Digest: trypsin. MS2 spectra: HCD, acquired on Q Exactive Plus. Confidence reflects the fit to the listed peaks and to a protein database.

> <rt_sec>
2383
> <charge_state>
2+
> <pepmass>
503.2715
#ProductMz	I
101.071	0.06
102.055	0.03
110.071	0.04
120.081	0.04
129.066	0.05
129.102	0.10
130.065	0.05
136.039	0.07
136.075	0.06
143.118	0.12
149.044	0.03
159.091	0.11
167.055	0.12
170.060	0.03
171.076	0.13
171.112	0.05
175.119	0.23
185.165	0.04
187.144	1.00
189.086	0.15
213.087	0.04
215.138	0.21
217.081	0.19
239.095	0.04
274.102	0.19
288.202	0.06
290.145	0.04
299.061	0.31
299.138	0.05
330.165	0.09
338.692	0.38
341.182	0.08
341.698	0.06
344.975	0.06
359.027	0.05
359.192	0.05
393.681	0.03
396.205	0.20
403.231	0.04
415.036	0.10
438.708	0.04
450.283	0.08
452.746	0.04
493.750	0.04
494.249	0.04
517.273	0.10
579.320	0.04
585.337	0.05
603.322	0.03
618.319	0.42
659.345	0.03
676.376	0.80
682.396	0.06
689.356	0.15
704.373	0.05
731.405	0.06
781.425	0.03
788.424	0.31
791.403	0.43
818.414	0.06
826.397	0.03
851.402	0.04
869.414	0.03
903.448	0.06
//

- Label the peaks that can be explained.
  - y1, 175.119
- y3, 450.283
- y4, 579.320
- y5, 676.376
- y5 2+, 338.692
- y6, 791.403
- y6 2+, 396.205
- y7 2+, 452.746
- b2, 215.138
- b3, 330.165
- y5-NH3, 659.345
- a2, 187.144
- internal DP, 213.087
- immonium E, 102.055
- immonium F, 120.081

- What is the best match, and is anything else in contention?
  1. TIDPEKFR - confident, 99%

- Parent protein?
  Pathogen-related protein (AXG93_2623s1010, A0A176VDQ5), residues 91 to 98.